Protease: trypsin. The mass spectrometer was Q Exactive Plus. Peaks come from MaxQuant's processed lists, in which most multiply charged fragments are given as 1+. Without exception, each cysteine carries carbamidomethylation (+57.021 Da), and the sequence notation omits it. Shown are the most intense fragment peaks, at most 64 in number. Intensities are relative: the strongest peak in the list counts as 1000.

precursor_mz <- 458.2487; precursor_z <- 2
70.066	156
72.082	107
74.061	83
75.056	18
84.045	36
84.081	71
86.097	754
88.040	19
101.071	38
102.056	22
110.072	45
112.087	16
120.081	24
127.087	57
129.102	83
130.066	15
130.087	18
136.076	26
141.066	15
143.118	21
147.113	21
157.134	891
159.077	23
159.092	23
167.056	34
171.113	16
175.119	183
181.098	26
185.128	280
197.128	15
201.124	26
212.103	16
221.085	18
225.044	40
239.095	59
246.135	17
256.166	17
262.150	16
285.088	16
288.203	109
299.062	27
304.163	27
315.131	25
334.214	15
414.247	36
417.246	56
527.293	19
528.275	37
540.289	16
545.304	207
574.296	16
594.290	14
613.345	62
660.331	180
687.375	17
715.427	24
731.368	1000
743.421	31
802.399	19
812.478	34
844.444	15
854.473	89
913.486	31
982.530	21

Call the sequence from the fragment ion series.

Precursor m/z 458.2487, charge 2+, neutral mass 914.483 Da.

y ions: C-terminus first, starting mass water plus a proton (19.018):
y1 175.119: +156.101 = R
y2 304.163: +129.044 = E
y3 417.246: +113.083 = L/I
y4 545.304: +128.058 = Q
y5 660.331: +115.027 = D
y6 731.368: +71.037 = A
Between the last y ion and the whole peptide (MH+): 184.12 = a gap that may be A + L/I (this step gives no order)

b series read N-terminus first; origin at a proton (1.007):
b2 185.128: +184.121 = a gap that may be A + L/I (this step gives no order)
b3 256.166: +71.038 = A

Putting the steps together: [184.121 Da]ADQLER. This is not a full sequence. L stands for leucine or isoleucine, which have the same mass.

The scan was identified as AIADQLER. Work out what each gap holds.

AI accounts for the 184.121 gap (calc. 184.121).
Calculated mass 914.482 Da; observed 914.483 Da.

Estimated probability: 0.99
Peak labels: 175.12 y_1, 304.16 y_2, 417.25 y_3, 545.30 y_4, 660.33 y_5, 731.37 y_6, 185.13 b_2, 256.17 b_3, 527.29 y_4-H2O, 528.28 y_4-NH3, 157.13 a_2, 315.13 internal ADQ, 84.05 imm. E-H2O, 86.10 imm. L/I, 88.04 imm. D, 101.07 imm. Q, 102.06 imm. E, 112.09 imm. R-NH3